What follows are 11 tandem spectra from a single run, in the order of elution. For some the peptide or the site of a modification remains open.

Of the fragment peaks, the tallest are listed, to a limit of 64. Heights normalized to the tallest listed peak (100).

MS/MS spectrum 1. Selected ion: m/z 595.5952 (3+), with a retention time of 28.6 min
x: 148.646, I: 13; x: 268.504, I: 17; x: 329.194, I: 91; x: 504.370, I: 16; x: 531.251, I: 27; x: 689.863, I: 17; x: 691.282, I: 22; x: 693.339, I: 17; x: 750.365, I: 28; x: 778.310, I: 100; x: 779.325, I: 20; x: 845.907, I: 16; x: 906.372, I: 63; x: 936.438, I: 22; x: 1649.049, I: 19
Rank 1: HRSPSGAGEGASC(cam)SDGPR
ID confidence: 90%
Formula: C68H109N27O28S | Mass error: -1.0 ppm | Protein: G protein-regulated inducer of neurite outgrowth 1 (GPRIN1, Q7Z2K8)
Fragment assignments: y3 (329.194), y5 (531.251), y6 (691.282), b7 (693.339), b8 (750.365), y7 (778.310), y9 (906.372), b10 (936.438)

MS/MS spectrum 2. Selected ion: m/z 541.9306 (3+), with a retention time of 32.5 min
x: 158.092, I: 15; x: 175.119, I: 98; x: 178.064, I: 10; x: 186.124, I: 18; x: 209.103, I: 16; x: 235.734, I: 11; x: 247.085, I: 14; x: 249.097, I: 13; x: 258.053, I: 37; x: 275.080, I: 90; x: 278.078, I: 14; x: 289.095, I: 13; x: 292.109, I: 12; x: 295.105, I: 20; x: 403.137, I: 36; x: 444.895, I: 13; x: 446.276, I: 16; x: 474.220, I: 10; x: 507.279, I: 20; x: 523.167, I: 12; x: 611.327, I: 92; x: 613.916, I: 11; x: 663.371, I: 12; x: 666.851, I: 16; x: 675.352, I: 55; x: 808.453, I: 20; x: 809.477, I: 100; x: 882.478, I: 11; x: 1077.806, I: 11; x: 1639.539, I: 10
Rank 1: NC(cam)QHANAERPTVAR
ID confidence: 90%
Formula: C64H106N26O22S | Mass error: +0.2 ppm | Protein: U3 small nucleolar RNA-associated protein 18 homolog (UTP18, Q9Y5J1)
Fragment assignments: y1-NH3 (158.092), y1 (175.119), int HA (209.103), a2 (247.085), b2-NH3 (258.053), b2 (275.080), int C(cam)Q (289.095), b3 (403.137), y4 (446.276), y9(2+) (507.279), b4-NH3 (523.167), y11(2+) (611.327), y12-NH3(2+) (666.851), y12(2+) (675.352), y8-NH3 (882.478)

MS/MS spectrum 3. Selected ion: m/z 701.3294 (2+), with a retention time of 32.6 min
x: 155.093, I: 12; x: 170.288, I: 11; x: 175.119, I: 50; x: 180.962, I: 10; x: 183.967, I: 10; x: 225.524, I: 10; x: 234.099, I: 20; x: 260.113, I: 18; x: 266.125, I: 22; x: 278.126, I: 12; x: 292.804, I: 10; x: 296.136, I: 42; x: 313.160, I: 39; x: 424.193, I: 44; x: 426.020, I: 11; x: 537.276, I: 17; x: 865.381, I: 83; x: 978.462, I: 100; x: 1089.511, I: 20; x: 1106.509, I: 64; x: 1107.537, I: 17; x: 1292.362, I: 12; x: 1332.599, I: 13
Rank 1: GTHQLYSTSHDR
ID confidence: 90%
Formula: C58H88N20O21 | Mass error: +0.7 ppm | Protein: U3 small nucleolar RNA-interacting protein 2 (RRP9, O43818)
Fragment assignments: y1 (175.119), int HQ (266.125), b3-H2O (278.126), b3 (296.136), b4 (424.193), b5 (537.276), y7 (865.381), y8 (978.462), y9-NH3 (1089.511), y9 (1106.509)

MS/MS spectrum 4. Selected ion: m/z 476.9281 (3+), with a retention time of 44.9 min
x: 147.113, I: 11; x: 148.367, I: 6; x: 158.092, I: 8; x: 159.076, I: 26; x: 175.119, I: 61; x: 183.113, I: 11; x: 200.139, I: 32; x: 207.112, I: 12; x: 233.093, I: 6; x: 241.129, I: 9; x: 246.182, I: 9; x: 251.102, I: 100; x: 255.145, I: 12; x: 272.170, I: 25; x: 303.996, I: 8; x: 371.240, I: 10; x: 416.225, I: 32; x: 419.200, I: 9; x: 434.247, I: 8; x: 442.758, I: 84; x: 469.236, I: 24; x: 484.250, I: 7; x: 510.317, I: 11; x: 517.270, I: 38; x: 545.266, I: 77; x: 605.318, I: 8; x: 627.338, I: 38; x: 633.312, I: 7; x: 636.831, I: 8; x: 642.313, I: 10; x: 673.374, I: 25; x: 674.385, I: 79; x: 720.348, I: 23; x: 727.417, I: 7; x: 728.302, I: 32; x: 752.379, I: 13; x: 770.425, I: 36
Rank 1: SATREPPYRVPR
ID confidence: 99%
Formula: C62H101N21O18 | Mass error: -0.6 ppm | Protein: Matrin-3 (MATR3, P43243)
Fragment assignments: y1-NH3 (158.092), b2 (159.076), y1 (175.119), y2-NH3 (255.145), y2 (272.170), y3 (371.240), b4 (416.225), y7-NH3(2+) (434.247), y7(2+) (442.758), int TREP (484.250), y4-NH3 (510.317), a5 (517.270), b5 (545.266), y10-NH3(2+) (627.338), y5-NH3 (673.374), y6-NH3 (770.425)

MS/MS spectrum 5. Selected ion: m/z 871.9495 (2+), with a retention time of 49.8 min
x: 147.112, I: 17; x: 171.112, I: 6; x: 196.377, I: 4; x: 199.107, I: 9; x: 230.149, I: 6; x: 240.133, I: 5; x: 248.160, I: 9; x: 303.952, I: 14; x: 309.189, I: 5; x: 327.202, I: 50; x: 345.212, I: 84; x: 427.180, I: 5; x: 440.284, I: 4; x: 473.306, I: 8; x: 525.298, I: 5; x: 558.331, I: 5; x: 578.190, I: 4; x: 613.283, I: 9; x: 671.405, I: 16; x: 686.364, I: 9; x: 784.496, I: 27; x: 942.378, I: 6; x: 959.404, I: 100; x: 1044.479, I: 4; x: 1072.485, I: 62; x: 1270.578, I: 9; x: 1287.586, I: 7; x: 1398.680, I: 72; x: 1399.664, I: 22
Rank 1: RSAEEEAADLPTKPTK
ID confidence: 90%
Formula: C73H123N21O28 | Mass error: -0.1 ppm | Protein: PEST proteolytic signal-containing nuclear protein (PCNP, Q8WW12)
Fragment assignments: y1 (147.112), int PT-CO (171.112), int PT (199.107), y2-H2O (230.149), y2 (248.160), y3-H2O (327.202), y3 (345.212), int LPTK (440.284), y4 (473.306), int PTKPT (525.298), y6 (671.405), y7 (784.496), b9-NH3 (942.378), b9 (959.404), b10 (1072.485), b12 (1270.578), b13 (1398.680)

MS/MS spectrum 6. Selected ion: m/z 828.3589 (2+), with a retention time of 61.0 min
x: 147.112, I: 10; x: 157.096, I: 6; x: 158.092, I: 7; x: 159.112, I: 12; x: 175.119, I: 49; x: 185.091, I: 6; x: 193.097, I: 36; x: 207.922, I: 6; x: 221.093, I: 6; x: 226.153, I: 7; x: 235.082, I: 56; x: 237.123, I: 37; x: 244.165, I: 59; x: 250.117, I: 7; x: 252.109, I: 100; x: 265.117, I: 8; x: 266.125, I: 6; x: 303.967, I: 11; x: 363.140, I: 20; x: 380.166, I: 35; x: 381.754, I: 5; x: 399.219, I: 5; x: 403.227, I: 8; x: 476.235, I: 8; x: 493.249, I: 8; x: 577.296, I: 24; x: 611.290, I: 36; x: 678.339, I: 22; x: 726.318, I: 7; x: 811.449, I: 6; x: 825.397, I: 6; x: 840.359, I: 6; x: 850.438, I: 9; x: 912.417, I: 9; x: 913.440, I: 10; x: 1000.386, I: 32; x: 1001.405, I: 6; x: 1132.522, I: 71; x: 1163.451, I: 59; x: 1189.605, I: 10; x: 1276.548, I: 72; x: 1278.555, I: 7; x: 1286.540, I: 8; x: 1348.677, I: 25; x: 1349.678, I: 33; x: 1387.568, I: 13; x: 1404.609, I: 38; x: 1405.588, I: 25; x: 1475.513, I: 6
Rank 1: NHQLYC(cam)NDC(cam)YLR
ID confidence: 99%
Formula: C69H102N22O22S2 | Mass error: +3.1 ppm | Protein: LIM domain only protein 7 (LMO7, Q8WWI1)
Fragment assignments: y1-NH3 (158.092), y1 (175.119), b2-NH3 (235.082), b2 (252.109), int HQ (266.125), b3-NH3 (363.140), b3 (380.166), b4 (493.249), y4 (611.290), y5 (726.318), y6 (840.359), y7 (1000.386), y8 (1163.451), y9 (1276.548), y10-NH3 (1387.568), y10 (1404.609)

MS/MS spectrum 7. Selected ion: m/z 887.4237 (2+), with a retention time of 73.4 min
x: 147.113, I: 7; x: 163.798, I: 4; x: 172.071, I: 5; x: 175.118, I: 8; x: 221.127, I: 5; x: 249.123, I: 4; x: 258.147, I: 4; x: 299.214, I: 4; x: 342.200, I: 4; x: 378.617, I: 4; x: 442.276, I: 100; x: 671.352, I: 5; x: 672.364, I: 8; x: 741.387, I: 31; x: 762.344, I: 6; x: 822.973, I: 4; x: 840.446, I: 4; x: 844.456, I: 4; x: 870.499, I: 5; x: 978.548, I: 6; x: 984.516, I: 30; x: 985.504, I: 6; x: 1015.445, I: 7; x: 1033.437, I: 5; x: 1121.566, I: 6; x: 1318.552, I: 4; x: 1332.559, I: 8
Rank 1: TFSDTTHGSVPSDPLGR
ID confidence: 90%
Formula: C75H116N22O28 | Mass error: -0.1 ppm | Protein: Leucine zipper protein 1 (LUZP1, Q86V48)
Fragment assignments: y1 (175.118), a2 (221.127), b2 (249.123), y4 (442.276), y7 (741.387), y10 (984.516), b10-H2O (1015.445), y11 (1121.566), b13 (1332.559)

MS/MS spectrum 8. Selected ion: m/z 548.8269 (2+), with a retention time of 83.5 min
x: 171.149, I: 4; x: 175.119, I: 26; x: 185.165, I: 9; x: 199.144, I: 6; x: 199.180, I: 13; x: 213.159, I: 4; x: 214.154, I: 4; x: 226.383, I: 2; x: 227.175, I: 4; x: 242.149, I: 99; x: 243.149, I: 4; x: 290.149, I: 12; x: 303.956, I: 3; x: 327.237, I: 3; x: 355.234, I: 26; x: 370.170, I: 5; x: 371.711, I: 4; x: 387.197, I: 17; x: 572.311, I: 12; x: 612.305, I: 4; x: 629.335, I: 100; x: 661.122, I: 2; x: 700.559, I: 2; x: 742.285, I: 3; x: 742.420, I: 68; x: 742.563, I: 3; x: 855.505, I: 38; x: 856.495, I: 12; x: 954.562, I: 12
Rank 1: QLLHKDKSK
ID confidence: 70%
Fragment assignments: int LL-CO (199.180), a2 (214.154), int LL (227.175), b2 (242.149), a3 (327.237), b3 (355.234), y6(2+) (371.711), y6 (742.420), y7 (855.505)

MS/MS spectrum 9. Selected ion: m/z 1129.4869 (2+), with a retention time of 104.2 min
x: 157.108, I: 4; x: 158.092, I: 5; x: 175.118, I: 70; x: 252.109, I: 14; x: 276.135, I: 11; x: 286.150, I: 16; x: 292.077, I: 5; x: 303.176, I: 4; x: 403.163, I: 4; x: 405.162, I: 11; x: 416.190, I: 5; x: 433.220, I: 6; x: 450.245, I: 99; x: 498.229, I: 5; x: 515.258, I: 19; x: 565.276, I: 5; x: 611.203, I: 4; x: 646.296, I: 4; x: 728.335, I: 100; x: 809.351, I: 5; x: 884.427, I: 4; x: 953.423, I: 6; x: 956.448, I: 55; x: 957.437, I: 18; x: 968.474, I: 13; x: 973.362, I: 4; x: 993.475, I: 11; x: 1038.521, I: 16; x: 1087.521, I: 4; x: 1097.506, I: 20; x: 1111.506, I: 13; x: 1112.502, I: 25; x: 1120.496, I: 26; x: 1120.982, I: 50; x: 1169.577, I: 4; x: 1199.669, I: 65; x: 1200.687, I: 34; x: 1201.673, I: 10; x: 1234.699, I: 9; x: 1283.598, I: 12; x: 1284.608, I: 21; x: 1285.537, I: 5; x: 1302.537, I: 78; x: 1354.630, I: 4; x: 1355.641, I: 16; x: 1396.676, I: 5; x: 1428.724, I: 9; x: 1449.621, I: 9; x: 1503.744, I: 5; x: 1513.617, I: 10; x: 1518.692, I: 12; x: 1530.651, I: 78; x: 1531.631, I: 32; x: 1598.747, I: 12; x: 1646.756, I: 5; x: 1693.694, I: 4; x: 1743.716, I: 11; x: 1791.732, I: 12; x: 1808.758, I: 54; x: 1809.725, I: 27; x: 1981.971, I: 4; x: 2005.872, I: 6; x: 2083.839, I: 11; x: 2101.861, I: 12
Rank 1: RSAAEMYGSSFDLDYDFQR
ID confidence: 90%
Formula: C98H140N26O34S | Mass error: -6.8 ppm | Protein: Isoform C1 of Heterogeneous nuclear ribonucleoproteins C1/C2 (HNRNPC, P07910-2)
Fragment assignments: y1-H2O (157.108), y1-NH3 (158.092), y1 (175.118), int FQ (276.135), y2-NH3 (286.150), y2 (303.176), int AAEM (403.163), y3-NH3 (433.220), y3 (450.245), b5-NH3 (498.229), b5 (515.258), y4 (565.276), b6 (646.296), y5 (728.335), b7 (809.351), b9 (953.423), y7 (956.448), parent-H2O(2+) (1120.496), parent-NH3(2+) (1120.982), b12-NH3 (1285.537), b12 (1302.537), y12 (1449.621), b14-NH3 (1513.617), b14 (1530.651), b15 (1693.694), y14 (1743.716), b16-NH3 (1791.732), b16 (1808.758), b18 (2083.839), y18 (2101.861)

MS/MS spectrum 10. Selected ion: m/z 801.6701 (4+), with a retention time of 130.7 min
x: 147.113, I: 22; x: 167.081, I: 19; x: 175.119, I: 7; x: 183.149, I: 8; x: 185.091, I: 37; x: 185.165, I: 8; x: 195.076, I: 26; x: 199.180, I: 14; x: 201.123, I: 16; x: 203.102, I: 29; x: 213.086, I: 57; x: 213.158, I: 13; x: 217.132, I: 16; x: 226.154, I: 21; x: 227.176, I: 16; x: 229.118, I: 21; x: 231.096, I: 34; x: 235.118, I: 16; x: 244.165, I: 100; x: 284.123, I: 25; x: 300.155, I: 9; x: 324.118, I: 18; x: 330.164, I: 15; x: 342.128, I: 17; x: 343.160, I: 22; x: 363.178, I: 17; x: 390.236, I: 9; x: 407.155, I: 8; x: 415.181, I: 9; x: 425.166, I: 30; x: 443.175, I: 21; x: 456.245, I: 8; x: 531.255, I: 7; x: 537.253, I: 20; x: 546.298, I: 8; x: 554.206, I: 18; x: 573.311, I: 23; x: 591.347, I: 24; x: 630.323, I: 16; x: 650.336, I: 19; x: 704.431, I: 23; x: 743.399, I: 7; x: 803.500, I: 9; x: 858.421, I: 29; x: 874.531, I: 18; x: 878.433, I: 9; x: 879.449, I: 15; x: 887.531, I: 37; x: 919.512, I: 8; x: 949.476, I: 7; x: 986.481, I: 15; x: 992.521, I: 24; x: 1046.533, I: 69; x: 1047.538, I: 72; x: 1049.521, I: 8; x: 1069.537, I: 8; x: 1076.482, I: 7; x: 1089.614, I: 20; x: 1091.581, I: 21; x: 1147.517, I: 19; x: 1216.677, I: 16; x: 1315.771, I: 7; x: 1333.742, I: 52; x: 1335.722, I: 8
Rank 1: ETETEVLLLEHDVPHQPFSQAVLSFLPK
ID confidence: 90%
Formula: C147H227N35O45 | Mass error: -1.2 ppm | Protein: Exosome complex exonuclease RRP44 (DIS3, Q9Y2L1)
Fragment assignments: y1 (147.113), a2 (203.102), b2-H2O (213.086), y2-H2O (226.154), b2 (231.096), y2 (244.165), int TEV (330.164), b3-H2O (342.128), int PHQ (363.178), b4-H2O (443.175), int PFSQA (531.255), y5 (591.347), int PFSQAV (630.323), y6 (704.431), y7 (803.500), y8 (874.531), b18-NH3(2+) (1049.521), y10 (1089.614), y12 (1333.742)

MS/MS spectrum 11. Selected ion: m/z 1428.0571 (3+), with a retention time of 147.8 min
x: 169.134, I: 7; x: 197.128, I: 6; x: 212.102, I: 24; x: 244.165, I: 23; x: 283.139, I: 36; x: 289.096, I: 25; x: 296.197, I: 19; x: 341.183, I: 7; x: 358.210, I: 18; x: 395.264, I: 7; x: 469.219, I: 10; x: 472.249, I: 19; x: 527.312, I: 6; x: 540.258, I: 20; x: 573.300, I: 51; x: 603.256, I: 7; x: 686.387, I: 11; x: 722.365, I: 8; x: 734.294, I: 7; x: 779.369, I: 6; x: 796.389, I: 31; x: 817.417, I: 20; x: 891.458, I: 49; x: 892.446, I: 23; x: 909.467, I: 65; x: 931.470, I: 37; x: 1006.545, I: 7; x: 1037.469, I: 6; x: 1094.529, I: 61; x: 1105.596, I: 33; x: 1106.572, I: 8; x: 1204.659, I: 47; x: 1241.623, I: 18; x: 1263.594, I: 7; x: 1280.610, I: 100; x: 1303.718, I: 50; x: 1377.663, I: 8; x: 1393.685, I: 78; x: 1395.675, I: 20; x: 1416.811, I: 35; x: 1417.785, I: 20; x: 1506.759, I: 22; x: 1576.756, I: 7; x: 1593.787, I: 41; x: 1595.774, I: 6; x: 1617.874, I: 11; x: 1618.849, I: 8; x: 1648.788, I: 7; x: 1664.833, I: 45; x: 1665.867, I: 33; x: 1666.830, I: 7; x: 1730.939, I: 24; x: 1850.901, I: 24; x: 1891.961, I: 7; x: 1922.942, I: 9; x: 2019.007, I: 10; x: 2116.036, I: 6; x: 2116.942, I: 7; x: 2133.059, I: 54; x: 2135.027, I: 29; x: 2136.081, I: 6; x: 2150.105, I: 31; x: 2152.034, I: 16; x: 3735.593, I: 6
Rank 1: IDLETHSLPVVVISNIC(cam)QMPNAWASILWYNMLTNNPK
ID confidence: 99%
Formula: C193H301N49O55S3 | Mass error: +1.6 ppm | Protein: Signal transducer and activator of transcription 3 (STAT3, P40763)
Fragment assignments: int PV-CO (169.134), int PV (197.128), int PN (212.102), y2 (244.165), int PNA (283.139), int C(cam)Q (289.096), int PVV (296.197), y3-NH3 (341.183), y3 (358.210), int PVVV (395.264), int PNAW (469.219), y4 (472.249), int PNAWA (540.258), y5 (573.300), y6 (686.387), b7 (796.389), y7 (817.417), b8-H2O (891.458), b8 (909.467), y8 (931.470), y9 (1094.529), b10 (1105.596), b11 (1204.659), y10-NH3 (1263.594), y10 (1280.610), b12 (1303.718), y11 (1393.685), b13 (1416.811), y12 (1506.759), y13-NH3 (1576.756), y13 (1593.787), b15 (1617.874), y14 (1664.833), b16 (1730.939), y15 (1850.901), y17-NH3 (2019.007), y18-NH3 (2116.036), y18 (2133.059), b19 (2150.105)

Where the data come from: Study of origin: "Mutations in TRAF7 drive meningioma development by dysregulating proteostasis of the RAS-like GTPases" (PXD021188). This one is from Homo sapiens. Recorded for this sample: material: primary meningeal cells; extract: tryptic digest, total proteome. The proteins had been digested by trypsin. For these measurements the instrument was Q Exactive HF.